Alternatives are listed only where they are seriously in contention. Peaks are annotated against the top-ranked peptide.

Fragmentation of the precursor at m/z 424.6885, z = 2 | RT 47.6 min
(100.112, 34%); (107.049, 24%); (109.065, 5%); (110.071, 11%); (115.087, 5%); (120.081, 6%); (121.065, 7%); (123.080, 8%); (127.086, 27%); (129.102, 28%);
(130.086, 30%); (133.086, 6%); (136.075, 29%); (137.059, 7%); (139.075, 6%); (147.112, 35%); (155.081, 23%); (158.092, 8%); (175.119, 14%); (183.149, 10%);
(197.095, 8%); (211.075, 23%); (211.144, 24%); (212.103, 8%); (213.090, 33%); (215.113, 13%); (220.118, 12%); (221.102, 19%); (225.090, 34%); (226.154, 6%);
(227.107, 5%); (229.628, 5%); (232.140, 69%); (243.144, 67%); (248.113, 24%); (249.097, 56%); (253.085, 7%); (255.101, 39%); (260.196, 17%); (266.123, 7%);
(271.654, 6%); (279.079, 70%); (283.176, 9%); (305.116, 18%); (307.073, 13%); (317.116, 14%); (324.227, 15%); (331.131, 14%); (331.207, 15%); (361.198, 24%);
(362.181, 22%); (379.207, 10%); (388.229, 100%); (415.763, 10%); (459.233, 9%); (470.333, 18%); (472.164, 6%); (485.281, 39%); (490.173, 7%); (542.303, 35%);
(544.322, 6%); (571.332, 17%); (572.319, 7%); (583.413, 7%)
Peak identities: 175.12 [y1], 232.14 [y2], 331.21 [y3], 388.23 [y4], 485.28 [y5], 243.14 [y5^2], 542.30 [y6], 271.65 [y6^2], 307.07 [b2], 158.09 [y1-17], 215.11 [y2-17], 279.08 [a2], 212.10 [GPG internal], 136.08 [Imm-Y]
Best candidate: C[+39.9949]YGPGVGR, 75%
Neutral mass: 847.362 Da

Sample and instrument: Organisms in this study: Mycobacterium tuberculosis and Homo sapiens. Experimental condition: material: blood plasma; extract: FASP tryptic digest. Protease: trypsin. Run on Q Exactive, fragmented with HCD.